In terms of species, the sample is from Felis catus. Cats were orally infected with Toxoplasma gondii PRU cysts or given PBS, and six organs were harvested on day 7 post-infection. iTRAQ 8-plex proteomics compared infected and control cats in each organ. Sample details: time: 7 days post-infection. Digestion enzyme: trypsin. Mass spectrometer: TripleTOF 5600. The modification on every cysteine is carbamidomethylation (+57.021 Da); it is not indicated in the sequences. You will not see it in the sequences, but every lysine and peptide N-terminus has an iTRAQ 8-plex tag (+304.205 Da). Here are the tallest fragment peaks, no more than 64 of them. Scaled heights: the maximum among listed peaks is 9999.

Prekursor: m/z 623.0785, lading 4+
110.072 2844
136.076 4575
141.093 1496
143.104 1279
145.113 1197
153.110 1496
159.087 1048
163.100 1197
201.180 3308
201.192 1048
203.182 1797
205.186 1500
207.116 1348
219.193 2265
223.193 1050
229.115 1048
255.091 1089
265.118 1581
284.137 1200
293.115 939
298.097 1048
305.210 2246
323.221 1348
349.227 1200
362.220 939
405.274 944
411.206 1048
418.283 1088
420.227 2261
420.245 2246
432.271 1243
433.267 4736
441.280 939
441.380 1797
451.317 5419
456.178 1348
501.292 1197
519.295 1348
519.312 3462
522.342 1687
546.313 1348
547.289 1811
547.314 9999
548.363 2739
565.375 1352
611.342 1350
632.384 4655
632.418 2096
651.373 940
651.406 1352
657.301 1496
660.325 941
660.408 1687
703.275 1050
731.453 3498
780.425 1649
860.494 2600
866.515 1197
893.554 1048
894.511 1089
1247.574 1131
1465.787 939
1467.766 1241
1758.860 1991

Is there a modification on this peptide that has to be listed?
Nope.

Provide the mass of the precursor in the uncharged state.
2488.285 Da, found by subtracting 1.00728 from the m/z and multiplying the difference by 4.

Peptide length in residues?
Length: 15 residues.

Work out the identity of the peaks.
- y1 +K, 451.317
- y3 +EA, 651.406
- y11, 1758.860
- b1 +Q, 433.267
- b2 +N, 547.314
- b3 +I, 660.408
- b5 +AY, 894.511
- a1, 405.274
- a2, 519.312
- int YEY, 456.178
- immonium H, 110.072
- immonium Y, 136.076
- whole tag, 305.210

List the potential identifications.
QNIAYEYLCHLEEAK [very strong, 99%]

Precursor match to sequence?
From the calculated m/z, 623.0793, an error of -1.3 ppm follows.

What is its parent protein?
IQ motif containing GTPase activating protein 2 (IQGAP2, A0ABI7Z515), residues 82 to 96.

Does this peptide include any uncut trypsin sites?
Missed sites: 0.